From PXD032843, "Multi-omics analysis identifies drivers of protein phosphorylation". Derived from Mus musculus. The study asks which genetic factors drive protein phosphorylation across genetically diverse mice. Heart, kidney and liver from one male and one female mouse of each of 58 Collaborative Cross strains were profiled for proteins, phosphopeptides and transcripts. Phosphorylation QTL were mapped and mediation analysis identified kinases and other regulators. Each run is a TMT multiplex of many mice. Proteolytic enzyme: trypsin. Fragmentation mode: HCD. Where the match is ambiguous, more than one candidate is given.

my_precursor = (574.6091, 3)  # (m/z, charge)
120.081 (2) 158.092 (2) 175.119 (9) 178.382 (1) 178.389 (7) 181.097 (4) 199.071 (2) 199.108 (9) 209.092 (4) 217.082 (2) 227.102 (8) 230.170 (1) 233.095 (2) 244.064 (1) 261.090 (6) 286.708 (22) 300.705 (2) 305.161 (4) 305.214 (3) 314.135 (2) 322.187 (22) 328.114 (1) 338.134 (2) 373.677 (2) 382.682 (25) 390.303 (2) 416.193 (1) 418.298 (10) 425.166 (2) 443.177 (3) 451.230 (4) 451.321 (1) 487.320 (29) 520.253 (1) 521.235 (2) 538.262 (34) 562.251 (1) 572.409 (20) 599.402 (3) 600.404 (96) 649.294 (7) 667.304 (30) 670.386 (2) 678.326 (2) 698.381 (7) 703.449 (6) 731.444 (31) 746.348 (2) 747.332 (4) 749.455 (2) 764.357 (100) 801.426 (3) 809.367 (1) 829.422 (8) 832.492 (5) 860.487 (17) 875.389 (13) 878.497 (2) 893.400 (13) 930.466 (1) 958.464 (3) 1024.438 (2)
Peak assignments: 175.119 -> y1 +R, 322.187 -> y2 +F, 451.230 -> y3 +E, 538.262 -> y4 +S, 667.304 -> y5 +E, 764.357 -> y6 +P, 382.682 -> y6^2, 893.400 -> y7 +E, 1024.438 -> y8 +M, 418.298 -> b1 +[+304.2071]-L, 698.381 -> b3 +S[+79.9663]L, 829.422 -> b4 +M, 958.464 -> b5 +E, 158.092 -> y1-17, 305.161 -> y2-17, 520.253 -> y4-18, 521.235 -> y4-17, 649.294 -> y5-18, 746.348 -> y6-18, 747.332 -> y6-17, 373.677 -> y6-18^2, 875.389 -> y7-18, 487.320 -> b2-98, 600.404 -> b3-98, 731.444 -> b4-98, 860.487 -> b5-98, 390.303 -> a1, 670.386 -> a3, 801.426 -> a4, 930.466 -> a5, 199.071 -> int(ES-18), 199.108 -> int(EP-28), 209.092 -> int(EP-18), 217.082 -> int(ES), 227.102 -> int(EP), 233.095 -> int(ME-28), 261.090 -> int(ME), 314.135 -> int(PES), 443.177 -> int(EPES), 120.081 -> imm. F, 305.214 -> tag ion
Best hit: [+304.2071]-LS[+79.9663]LMEPESEFR
P(correct): 0.99
Chemical formula: C66[13C]7H118N15[15N]2O26PS | Precursor mass error: -0.8 ppm | Intensity explained: 86% | Organism: Mus musculus | Precursor neutral mass: 1720.805 Da | Order not fixed by the main ion series: S2-L3